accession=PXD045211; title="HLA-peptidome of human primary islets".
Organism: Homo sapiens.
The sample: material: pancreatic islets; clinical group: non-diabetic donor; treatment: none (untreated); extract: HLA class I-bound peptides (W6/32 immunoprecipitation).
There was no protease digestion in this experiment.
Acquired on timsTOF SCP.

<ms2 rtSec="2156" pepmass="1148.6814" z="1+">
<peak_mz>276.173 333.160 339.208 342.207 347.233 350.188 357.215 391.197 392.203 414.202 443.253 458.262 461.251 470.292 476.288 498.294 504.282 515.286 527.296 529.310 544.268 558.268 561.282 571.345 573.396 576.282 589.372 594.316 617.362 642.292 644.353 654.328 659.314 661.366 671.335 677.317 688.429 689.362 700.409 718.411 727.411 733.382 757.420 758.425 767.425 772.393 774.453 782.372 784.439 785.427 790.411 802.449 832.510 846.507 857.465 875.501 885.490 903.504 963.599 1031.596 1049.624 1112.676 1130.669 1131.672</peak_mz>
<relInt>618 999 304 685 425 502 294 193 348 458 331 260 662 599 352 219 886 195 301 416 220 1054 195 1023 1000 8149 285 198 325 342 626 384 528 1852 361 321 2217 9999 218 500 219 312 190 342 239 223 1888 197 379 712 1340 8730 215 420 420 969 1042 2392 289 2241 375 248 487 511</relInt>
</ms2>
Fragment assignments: 347.233 is y_3 | 573.396 is y_5 | 688.429 is y_6 | 963.599 is y_8 | 333.160 is b_3 | 461.251 is b_4 | 576.282 is b_5 | 689.362 is b_6 | 802.449 is b_7 | 903.504 is b_8 | 1031.596 is b_9 | 558.268 is b_5-18 | 784.439 is b_7-18 | 785.427 is b_7-17 | 885.490 is b_8-18 | 661.366 is a_6 | 774.453 is a_7 | 875.501 is a_8 | 1130.669 is precursor-18 | 1131.672 is precursor-17 | 276.173 is int FK | 342.207 is int DII | 357.215 is int KDI | 391.197 is int FKD | 443.253 is int DIIT | 504.282 is int FKDI
Peptide candidates:
- GQFKDIITKV (99%)
Formula: C53H89N13O15
Precursor mass error: +12.2 ppm
Order taken from the database: G1-Q2